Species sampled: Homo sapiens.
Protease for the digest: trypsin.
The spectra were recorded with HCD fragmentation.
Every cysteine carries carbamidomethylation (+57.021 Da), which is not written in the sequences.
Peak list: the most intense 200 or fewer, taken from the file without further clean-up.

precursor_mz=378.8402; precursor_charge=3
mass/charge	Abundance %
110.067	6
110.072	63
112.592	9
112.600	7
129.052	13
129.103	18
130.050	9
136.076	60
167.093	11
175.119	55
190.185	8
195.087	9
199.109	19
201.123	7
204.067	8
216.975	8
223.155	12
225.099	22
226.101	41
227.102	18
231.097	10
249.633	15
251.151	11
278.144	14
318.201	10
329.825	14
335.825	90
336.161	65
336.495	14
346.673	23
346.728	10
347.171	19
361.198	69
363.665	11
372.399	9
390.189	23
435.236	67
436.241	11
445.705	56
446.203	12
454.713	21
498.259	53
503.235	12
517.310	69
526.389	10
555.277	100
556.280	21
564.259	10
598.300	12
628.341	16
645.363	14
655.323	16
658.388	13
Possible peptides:
  [Acetyl]-SPESHGHWR [99%]
Modifications: acetylation on the N-terminus
Calculated mass: 1133.5003 Da
Precursor mass error: -1.3 ppm
Matched intensity: 60%
Protein match: Protein kintoun (DNAAF2, Q9NVR5)
Location: 601-609
Taxon: Homo sapiens
Marked peaks:
mz,ion
555.277,y4
335.825,y8^3+
361.198,y2
336.161,y8^3+ M+1
110.072,imm(H)
445.705,y7-H2O^2+
175.119,y1
498.259,y3
346.673,y5^2+
390.189,y6^2+
225.099,internal SH
454.713,y7^2+
556.280,y4 M+1
199.109,a2
227.102,internal PE
249.633,y3^2+
336.495,y8^3+ M+2
278.144,y4^2+
446.203,y7-H2O^2+ M+1
503.235,y8^2+
167.093,internal HG-CO
195.087,internal HG
130.050,b1